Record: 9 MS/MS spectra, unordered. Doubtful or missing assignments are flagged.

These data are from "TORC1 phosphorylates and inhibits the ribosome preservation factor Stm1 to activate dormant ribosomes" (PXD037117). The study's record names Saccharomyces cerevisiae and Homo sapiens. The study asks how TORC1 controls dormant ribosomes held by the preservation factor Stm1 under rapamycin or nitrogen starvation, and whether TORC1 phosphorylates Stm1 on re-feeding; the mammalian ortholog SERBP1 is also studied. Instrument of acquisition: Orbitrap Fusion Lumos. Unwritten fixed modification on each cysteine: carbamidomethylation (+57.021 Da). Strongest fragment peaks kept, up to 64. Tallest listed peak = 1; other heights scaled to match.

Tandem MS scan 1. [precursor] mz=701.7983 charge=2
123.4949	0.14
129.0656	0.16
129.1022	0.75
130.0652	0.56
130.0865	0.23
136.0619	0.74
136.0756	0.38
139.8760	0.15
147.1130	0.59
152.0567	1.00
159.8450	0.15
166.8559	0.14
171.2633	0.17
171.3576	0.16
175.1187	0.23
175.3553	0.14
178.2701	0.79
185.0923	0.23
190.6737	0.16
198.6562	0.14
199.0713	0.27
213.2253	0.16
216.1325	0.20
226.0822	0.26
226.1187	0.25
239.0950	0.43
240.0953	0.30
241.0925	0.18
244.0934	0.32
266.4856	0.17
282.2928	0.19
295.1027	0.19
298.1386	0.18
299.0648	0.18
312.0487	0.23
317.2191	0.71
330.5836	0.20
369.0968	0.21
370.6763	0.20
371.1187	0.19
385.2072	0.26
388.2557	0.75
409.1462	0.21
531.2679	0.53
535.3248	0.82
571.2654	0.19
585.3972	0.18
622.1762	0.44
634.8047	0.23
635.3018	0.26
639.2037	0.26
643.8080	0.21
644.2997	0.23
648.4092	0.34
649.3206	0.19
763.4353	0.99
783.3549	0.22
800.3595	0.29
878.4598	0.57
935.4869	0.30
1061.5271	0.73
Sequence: ENGS(+79.97)GDDLFAGLK
Probability correct: 99%
Explained intensity: 39% | Observed mass: 1401.582 Da
Labelled peaks: {"y1-H2O": 129.1022, "y1-NH3": 130.0865, "y1": 147.1130, "b2-H2O": 226.0822, "b2": 244.0934, "y3": 317.2191, "y4": 388.2557, "y11-H3PO4++": 531.2679, "y5": 535.3248, "y6": 648.4092, "y7": 763.4353, "y8": 878.4598, "y9": 935.4869, "y11-H3PO4": 1061.5271}

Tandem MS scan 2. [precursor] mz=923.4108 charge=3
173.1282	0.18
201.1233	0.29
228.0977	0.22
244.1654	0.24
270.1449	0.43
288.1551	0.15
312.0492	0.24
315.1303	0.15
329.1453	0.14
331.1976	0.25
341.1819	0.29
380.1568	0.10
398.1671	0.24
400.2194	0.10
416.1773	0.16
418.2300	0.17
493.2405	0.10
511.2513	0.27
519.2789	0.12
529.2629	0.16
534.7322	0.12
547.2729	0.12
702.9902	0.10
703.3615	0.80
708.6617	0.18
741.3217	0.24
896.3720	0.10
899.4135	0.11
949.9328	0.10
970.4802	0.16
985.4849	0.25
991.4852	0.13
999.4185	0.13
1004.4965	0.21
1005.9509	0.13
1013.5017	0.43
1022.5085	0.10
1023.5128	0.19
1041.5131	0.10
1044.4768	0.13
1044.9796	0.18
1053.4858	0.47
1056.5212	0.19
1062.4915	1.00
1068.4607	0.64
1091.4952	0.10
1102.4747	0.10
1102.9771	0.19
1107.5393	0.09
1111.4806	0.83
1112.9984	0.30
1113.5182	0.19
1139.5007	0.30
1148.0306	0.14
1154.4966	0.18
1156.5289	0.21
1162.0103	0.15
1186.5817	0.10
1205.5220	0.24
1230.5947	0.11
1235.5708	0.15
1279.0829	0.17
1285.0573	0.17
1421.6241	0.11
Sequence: ISSASTPQTS(+79.97)QGRFTAPTS(+79.97)PSTSSPK
Probability correct: 35%
Other candidates: ISSASTPQTS(+79.97)QGRFTAPT(+79.97)SPSTSSPK, probability 25%; ISSASTPQT(+79.97)SQGRFTAPTS(+79.97)PSTSSPK, probability 15%; ISSASTPQT(+79.97)SQGRFTAPT(+79.97)SPSTSSPK, probability 10%; something else, probability 15%
Too few site-determining ions to place the modification firmly.
Observed mass: 2767.211 Da
Labelled peaks, taking the likeliest candidate: {"a2": 173.1282, "b2": 201.1233, "y2": 244.1654, "b3-H2O": 270.1449, "b3": 288.1551, "y3": 331.1976, "b4-H2O": 341.1819, "y4-H2O": 400.2194, "y4": 418.2300, "y5": 519.2789, "b6-H2O": 529.2629, "y10++": 534.7322, "b6": 547.2729, "y7": 703.3615, "b17++": 899.4135, "b18++": 949.9328, "y10-H3PO4": 970.4802, "y11-H3PO4": 1041.5131, "y20-H3PO4++": 1062.4915, "y10": 1068.4607, "y20-H2O++": 1102.4747, "y20-NH3++": 1102.9771, "y20++": 1111.4806, "y11": 1139.5007, "y22-H3PO4++": 1156.5289, "y21++": 1162.0103, "y22++": 1205.5220, "y24-H3PO4++": 1235.5708, "y25-H3PO4++": 1279.0829}

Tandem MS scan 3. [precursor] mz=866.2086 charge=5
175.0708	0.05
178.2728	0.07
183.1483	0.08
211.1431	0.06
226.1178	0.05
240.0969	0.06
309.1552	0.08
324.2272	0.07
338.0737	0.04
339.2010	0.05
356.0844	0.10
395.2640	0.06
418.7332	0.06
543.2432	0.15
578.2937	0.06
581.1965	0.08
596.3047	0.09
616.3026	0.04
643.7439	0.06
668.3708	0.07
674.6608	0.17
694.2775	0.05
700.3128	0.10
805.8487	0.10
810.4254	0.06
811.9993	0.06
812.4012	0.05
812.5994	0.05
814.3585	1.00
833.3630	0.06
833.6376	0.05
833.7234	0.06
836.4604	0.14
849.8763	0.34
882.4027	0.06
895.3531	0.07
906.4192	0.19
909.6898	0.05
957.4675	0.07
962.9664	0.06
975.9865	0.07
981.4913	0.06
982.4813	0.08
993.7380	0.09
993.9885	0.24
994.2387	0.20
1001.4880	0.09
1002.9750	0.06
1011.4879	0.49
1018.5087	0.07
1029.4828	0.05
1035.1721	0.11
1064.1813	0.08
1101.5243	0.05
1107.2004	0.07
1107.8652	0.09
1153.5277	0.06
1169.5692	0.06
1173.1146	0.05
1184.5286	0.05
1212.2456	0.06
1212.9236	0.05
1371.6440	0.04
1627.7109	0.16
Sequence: SST(+79.97)PQISNIESTGSGGMHKLNVPLLAPMSQSNTHESSHASK
Probability correct: 70%
Other candidates: S(+79.97)STPQISNIESTGSGGMHKLNVPLLAPMSQSNTHESSHASK, probability 20%; SS(+79.97)TPQISNIESTGSGGMHKLNVPLLAPMSQSNTHESSHASK, probability 10%
Too few site-determining ions to place the modification firmly.
Observed mass: 4326.007 Da
Labelled peaks, taking the likeliest candidate: {"b2": 175.0708, "internal-PL-CO": 183.1483, "internal-PL": 211.1431, "internal-PQ": 226.1178, "internal-PLL": 324.2272, "b3-H2O": 338.0737, "internal-PQI": 339.2010, "b3": 356.0844, "internal-PLLA": 395.2640, "y15+++": 543.2432, "b5": 581.1965, "b6-H3PO4": 596.3047, "y6": 616.3026, "y19+++": 674.6608, "b6": 694.2775, "y13++": 700.3128, "y15-NH3++": 805.8487, "y15++": 814.3585, "y16++": 849.8763, "y8": 882.4027, "b8": 895.3531, "y17++": 906.4192, "y18++": 962.9664, "y28+++": 982.4813, "y29+++": 1001.4880, "y19-NH3++": 1002.9750, "y19++": 1011.4879, "y30+++": 1035.1721, "y31+++": 1064.1813, "y32+++": 1107.2004, "b22++": 1153.5277, "y11": 1184.5286, "b14-H3PO4": 1371.6440, "y15": 1627.7109}

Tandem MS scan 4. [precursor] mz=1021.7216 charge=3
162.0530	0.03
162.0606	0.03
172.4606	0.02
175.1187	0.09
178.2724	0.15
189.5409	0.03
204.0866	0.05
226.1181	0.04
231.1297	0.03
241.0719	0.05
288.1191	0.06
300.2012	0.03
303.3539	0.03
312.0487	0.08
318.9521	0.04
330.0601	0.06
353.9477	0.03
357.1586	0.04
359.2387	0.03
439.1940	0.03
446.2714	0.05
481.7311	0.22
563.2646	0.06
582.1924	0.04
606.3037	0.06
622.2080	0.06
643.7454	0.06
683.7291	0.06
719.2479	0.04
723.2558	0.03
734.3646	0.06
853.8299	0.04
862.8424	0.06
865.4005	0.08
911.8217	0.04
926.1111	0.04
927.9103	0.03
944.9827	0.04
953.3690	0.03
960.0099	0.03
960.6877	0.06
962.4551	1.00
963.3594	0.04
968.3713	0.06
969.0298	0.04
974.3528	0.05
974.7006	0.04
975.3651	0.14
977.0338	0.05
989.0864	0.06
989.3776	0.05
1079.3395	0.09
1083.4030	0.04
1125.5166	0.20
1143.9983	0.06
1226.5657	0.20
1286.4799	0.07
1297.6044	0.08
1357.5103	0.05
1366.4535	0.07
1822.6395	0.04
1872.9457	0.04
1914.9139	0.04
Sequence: (+42.01)-S(+79.97)DEEHTFETADAGS(+79.97)SATYPMQCSALR
Probability correct: 35%
Other candidates: (+42.01)-S(+79.97)DEEHTFETADAGSS(+79.97)ATYPMQCSALR, probability 30%; (+42.01)-S(+79.97)DEEHTFET(+79.97)ADAGSSATYPMQCSALR, probability 10%; (+42.01)-S(+79.97)DEEHT(+79.97)FETADAGSSATYPMQCSALR, probability 5%; something else, probability 20%
Too few site-determining ions to place the modification firmly.
Observed mass: 3062.143 Da
Labelled peaks, taking the likeliest candidate: {"y1": 175.1187, "internal-TAD": 288.1191, "internal-PMQ": 357.1586, "y3": 359.2387, "y4": 446.2714, "y8++": 481.7311, "y9++": 563.2646, "y5": 606.3037, "b5-H3PO4": 622.2080, "b11-H3PO4++": 643.7454, "b11-H2O++": 683.7291, "b12-H2O++": 719.2479, "b6-H3PO4": 723.2558, "y6": 734.3646, "y7": 865.4005, "y8": 962.4551, "b8-H2O": 1079.3395, "y9": 1125.5166, "y10": 1226.5657, "b11-H3PO4": 1286.4799, "y11": 1297.6044, "b12-H3PO4": 1357.5103, "b11-H2O": 1366.4535}

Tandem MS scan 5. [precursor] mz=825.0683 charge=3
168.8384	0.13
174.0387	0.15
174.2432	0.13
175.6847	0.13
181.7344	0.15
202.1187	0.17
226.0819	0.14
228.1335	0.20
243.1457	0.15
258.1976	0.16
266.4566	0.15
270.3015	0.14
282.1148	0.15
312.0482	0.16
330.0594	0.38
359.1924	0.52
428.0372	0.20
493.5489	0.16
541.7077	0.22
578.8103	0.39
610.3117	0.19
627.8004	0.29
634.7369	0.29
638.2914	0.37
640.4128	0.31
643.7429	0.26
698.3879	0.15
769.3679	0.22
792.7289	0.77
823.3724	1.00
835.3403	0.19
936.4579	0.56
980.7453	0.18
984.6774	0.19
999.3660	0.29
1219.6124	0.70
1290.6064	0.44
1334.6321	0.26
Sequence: no peptide assigned
Observed mass: 2472.183 Da

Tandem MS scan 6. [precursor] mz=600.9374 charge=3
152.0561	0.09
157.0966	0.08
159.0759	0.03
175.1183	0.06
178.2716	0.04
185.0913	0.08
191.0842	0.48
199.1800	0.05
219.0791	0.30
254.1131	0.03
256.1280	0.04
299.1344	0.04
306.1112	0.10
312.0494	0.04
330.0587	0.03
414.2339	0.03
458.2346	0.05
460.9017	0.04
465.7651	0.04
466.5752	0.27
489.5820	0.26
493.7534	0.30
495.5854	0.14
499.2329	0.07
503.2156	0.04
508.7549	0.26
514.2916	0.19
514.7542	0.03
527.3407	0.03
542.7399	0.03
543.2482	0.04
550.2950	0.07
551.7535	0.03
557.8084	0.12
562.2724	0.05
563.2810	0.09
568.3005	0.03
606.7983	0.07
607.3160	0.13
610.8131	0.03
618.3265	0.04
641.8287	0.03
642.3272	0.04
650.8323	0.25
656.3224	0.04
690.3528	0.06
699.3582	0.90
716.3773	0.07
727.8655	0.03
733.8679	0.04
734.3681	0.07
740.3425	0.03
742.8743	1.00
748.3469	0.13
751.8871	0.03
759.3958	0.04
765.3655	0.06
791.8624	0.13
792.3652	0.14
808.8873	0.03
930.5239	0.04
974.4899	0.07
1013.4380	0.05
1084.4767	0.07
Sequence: SMSPSNIASGEDRIT(+79.97)R
Probability correct: 75%
Other candidates: SMSPSNIAS(+79.97)GEDRITR, probability 20%
Too few site-determining ions to place the modification firmly.
Observed mass: 1799.790 Da
Labelled peaks, taking the likeliest candidate: {"internal-SP-CO": 157.0966, "internal-AS": 159.0759, "y1": 175.1183, "internal-SP": 185.0913, "a2": 191.0842, "b2": 219.0791, "internal-PSN": 299.1344, "b3": 306.1112, "y8-H3PO4++": 458.2346, "y9-H3PO4++": 493.7534, "y13+++": 499.2329, "y4-H3PO4": 527.3407, "y9++": 542.7399, "y10-H3PO4++": 550.2950, "y12-H3PO4++": 650.8323, "y13-H3PO4++": 699.3582, "y5": 740.3425, "y14-H3PO4++": 742.8743, "y13++": 748.3469, "y14++": 791.8624, "y14++ isotope": 792.3652, "y8": 1013.4380, "y9": 1084.4767}

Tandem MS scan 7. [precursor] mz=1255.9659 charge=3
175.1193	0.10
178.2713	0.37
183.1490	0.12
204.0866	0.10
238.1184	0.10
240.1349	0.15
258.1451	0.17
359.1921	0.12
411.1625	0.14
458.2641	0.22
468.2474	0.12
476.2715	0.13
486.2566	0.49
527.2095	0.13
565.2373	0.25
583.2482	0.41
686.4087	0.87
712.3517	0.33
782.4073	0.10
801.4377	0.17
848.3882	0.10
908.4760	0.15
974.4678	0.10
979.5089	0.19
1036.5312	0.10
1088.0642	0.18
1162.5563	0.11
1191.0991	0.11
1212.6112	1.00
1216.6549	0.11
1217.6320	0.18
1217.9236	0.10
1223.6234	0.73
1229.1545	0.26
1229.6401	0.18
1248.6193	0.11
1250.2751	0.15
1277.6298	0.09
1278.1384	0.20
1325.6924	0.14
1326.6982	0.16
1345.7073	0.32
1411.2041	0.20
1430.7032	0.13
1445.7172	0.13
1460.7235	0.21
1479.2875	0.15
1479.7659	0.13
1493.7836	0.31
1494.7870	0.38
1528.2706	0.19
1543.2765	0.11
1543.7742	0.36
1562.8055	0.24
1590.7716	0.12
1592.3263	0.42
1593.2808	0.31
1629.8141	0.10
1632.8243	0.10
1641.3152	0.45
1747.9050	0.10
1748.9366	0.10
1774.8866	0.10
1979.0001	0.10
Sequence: KEEVPEPVAGPIVESSVTEKS(+79.97)PALPQADDPIVETK
Probability correct: 95%
Explained intensity: 47% | Observed mass: 3764.876 Da
Labelled peaks: {"b2-H2O": 240.1349, "b2": 258.1451, "a3": 359.1921, "y4-H2O": 458.2641, "b4-H2O": 468.2474, "y4": 476.2715, "b4": 486.2566, "internal-PQADD": 527.2095, "y6": 686.4087, "b6": 712.3517, "y7": 801.4377, "b8": 908.4760, "b9": 979.5089, "b10": 1036.5312, "b21-H3PO4++": 1088.0642, "y11": 1212.6112, "b12-NH3": 1229.6401, "b24++": 1277.6298, "b24++ isotope": 1278.1384, "y12": 1325.6924, "y12 isotope": 1326.6982, "y14": 1493.7836, "y14 isotope": 1494.7870, "y15-H3PO4": 1562.8055, "b17": 1747.9050, "b17 isotope": 1748.9366}

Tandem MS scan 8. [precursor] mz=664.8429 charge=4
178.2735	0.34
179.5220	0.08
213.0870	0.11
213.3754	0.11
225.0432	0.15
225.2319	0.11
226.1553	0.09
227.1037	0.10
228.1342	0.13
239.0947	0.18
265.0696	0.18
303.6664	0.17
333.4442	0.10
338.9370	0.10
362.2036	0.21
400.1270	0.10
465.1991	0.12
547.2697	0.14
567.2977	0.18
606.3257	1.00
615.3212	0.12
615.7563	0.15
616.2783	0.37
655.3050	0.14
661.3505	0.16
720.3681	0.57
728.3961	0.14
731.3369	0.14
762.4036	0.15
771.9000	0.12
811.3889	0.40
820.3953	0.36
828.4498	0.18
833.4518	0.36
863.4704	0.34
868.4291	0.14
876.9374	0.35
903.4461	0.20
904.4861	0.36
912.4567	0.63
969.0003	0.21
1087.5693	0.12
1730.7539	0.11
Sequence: unidentified
Observed mass: 2655.342 Da

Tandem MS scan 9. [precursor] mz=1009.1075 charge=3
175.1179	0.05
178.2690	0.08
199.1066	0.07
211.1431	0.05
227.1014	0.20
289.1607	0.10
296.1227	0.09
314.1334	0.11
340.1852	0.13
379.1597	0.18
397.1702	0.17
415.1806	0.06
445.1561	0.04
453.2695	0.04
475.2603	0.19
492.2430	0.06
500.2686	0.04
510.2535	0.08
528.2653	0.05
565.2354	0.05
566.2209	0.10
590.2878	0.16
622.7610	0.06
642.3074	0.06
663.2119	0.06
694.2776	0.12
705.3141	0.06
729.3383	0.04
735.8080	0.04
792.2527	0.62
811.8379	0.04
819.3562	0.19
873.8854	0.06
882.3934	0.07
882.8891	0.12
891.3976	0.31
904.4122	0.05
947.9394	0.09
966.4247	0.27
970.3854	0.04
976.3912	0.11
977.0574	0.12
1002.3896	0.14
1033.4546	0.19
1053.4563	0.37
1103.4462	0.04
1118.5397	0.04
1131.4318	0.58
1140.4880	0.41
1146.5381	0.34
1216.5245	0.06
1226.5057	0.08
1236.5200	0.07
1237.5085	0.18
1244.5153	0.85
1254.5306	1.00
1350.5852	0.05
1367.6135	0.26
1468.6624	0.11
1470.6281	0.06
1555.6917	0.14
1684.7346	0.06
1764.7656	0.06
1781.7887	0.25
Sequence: AAS(+79.97)HSEEPLELPESTINSSFNDDSVNR
Probability correct: 60%
Other candidates: AASHS(+79.97)EEPLELPESTINSSFNDDSVNR, probability 40%
Too few site-determining ions to place the modification firmly.
Observed mass: 3024.301 Da
Labelled peaks, taking the likeliest candidate: {"y1": 175.1179, "internal-EP-CO": 199.1066, "internal-PL": 211.1431, "internal-EP": 227.1014, "y2": 289.1607, "internal-PES-H2O": 296.1227, "internal-PES": 314.1334, "internal-EPL": 340.1852, "internal-PEST": 415.1806, "b8++": 445.1561, "internal-PLEL": 453.2695, "y4": 475.2603, "internal-PESTI": 528.2653, "b6-H3PO4": 565.2354, "b10++": 566.2209, "y5": 590.2878, "b11++": 622.7610, "internal-PESTIN": 642.3074, "b6": 663.2119, "b7-H3PO4": 694.2776, "y6": 705.3141, "b13++": 735.8080, "b7": 792.2527, "y7": 819.3562, "y16-H2O++": 882.3934, "y16-NH3++": 882.8891, "y16++": 891.3976, "b9-H3PO4": 904.4122, "y17++": 947.9394, "y8": 966.4247, "b9": 1002.3896, "b10-H3PO4": 1033.4546, "y9": 1053.4563, "a10": 1103.4462, "b10": 1131.4318, "y10": 1140.4880, "b11-H3PO4": 1146.5381, "a11": 1216.5245, "b11-H2O": 1226.5057, "y11-H2O": 1236.5200, "y11-NH3": 1237.5085, "b11": 1244.5153, "y11": 1254.5306, "y12-NH3": 1350.5852, "y12": 1367.6135, "y13": 1468.6624, "y14": 1555.6917, "y15": 1684.7346, "y16-NH3": 1764.7656, "y16": 1781.7887}